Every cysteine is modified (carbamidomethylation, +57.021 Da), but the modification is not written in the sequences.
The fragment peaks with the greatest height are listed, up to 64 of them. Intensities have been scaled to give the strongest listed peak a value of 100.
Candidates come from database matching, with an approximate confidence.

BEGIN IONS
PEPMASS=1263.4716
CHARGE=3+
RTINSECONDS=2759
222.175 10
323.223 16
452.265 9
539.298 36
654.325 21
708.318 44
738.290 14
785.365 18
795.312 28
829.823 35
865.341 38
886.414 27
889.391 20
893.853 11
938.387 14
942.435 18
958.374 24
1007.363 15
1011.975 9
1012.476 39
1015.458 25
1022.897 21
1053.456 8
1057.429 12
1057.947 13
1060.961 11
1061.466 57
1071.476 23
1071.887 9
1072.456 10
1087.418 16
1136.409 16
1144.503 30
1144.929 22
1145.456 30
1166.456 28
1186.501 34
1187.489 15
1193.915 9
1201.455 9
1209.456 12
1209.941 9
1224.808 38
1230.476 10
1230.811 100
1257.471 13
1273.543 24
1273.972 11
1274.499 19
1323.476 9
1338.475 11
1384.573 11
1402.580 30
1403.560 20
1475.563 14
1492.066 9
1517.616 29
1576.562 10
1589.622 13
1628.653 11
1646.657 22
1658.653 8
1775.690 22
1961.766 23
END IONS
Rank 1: DAACQR[+6.0201]PHEDCENS[+79.9663]AGEEEDEEEETMDSETAK[+4.0251] (very strong)
Formula: C135[13C]6H213[2H]4N42O72PS3; Calculated monoisotopic mass: 3787.3962 Da; Bond coverage: 22 of 31; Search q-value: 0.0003; Protein match: Transcription regulator protein BACH2 (BACH2, Q9BYV9); Protein positions: 146-177; Measured neutral mass: 3787.393 Da
Fragment matches:
y2	222.175
y3	323.223
y4	452.265
y5	539.298
y6	654.325
b6	708.318
b12++	738.290
y7	785.365
b13++	795.312
b14-H3PO4++	829.823
b15-H3PO4++	865.341
y8	886.414
b16-H3PO4++	893.853
b8	942.435
b17-H3PO4++	958.374
b17++	1007.363
y9	1015.458
b18-H3PO4++	1022.897
b9-H2O	1053.456
b9	1071.476
b18++	1071.887
b19-H3PO4++	1087.418
b19++	1136.409
y10	1144.503
b20-H3PO4++	1144.929
b10	1186.501
b20++	1193.915
y30+++	1201.455
b21-H3PO4++	1209.456
prec-H3PO4+++	1230.811
prec-H2O+++	1257.471
y11	1273.543
b22-H3PO4++	1273.972
y12-H2O	1384.573
y12	1402.580
b12	1475.563
y26-H3PO4++	1492.066
y13	1517.616
b27-H3PO4++	1576.562
b13	1589.622
y14-H2O	1628.653
y14	1646.657
b14-H3PO4	1658.653
y15	1775.690
y17	1961.766

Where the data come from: The origin of the sample is Homo sapiens. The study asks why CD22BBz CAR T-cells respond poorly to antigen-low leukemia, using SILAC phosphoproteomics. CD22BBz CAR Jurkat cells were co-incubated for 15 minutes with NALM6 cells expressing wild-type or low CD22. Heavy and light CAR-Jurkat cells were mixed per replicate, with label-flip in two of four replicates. Protein digestion was performed with trypsin. Spectra were recorded on Q Exactive HF-X using HCD fragmentation.